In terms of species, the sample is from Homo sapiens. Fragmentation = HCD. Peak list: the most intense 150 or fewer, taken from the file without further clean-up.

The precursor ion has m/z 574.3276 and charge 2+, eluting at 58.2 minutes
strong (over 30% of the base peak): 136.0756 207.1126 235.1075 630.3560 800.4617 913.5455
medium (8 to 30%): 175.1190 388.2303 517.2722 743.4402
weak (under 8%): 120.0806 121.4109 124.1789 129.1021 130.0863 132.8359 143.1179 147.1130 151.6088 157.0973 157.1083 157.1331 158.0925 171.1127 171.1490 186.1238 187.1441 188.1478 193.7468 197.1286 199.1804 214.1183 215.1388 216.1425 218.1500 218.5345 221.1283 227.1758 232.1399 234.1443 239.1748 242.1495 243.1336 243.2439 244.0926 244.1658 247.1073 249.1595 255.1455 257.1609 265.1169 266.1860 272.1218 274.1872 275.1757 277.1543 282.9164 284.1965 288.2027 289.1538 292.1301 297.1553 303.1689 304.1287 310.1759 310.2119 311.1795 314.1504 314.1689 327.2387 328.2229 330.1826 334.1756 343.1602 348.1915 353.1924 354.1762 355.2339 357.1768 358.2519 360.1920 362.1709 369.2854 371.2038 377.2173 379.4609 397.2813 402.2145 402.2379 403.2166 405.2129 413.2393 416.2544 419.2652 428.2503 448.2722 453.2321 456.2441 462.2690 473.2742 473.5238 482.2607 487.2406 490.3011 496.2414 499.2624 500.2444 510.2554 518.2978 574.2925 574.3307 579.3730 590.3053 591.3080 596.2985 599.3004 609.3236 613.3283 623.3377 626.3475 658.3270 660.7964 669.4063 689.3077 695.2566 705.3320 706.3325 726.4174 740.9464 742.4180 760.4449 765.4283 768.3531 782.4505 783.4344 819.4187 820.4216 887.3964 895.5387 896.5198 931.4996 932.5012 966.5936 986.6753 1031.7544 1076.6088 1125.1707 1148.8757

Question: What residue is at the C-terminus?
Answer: Arginine [R].

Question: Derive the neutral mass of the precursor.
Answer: That works out to 1146.641 Da: (m/z − 1.00728) × 2.

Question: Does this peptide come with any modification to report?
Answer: None.

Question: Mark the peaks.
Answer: 175.1190 (y1 +R), 274.1872 (y2 +V), 388.2303 (y3 +N), 517.2722 (y4 +E), 630.3560 (y5 +L), 743.4402 (y6 +L), 800.4617 (y7 +G), 913.5455 (y8 +L), 1076.6088 (y9 +Y), 235.1075 (b2 +AY), 348.1915 (b3 +L), 405.2129 (b4 +G), 518.2978 (b5 +L), 157.1083 (y1-H2O), 158.0925 (y1-NH3), 257.1609 (y2-NH3), 371.2038 (y3-NH3), 499.2624 (y4-H2O), 500.2444 (y4-NH3), 613.3283 (y5-NH3), 726.4174 (y6-NH3), 782.4505 (y7-H2O), 783.4344 (y7-NH3), 895.5387 (y8-H2O), 896.5198 (y8-NH3), 448.2722 (y8-H2O++), 330.1826 (b3-H2O), 742.4180 (b7-H2O), 207.1126 (a2), 377.2173 (a4), 490.3011 (a5), 574.3307 (prec++), 143.1179 (internal LG-CO), 171.1127 (internal LG), 186.1238 (internal NV-CO), 199.1804 (internal LL-CO), 214.1183 (internal NV), 215.1388 (internal LE-CO), 227.1758 (internal LL), 243.1336 (internal LE), 244.0926 (internal EN), 249.1595 (internal YL-CO), 277.1543 (internal YL), 284.1965 (internal LGL), 334.1756 (internal YLG), 343.1602 (internal ENV), 357.1768 (internal LEN), 397.2813 (internal LGLL), 413.2393 (internal GLLE), 456.2441 (internal LENV), 136.0756 (Y immonium), 216.1425 (internal LE-CO isotope)

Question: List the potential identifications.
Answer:
  AYLGLLENVR, confident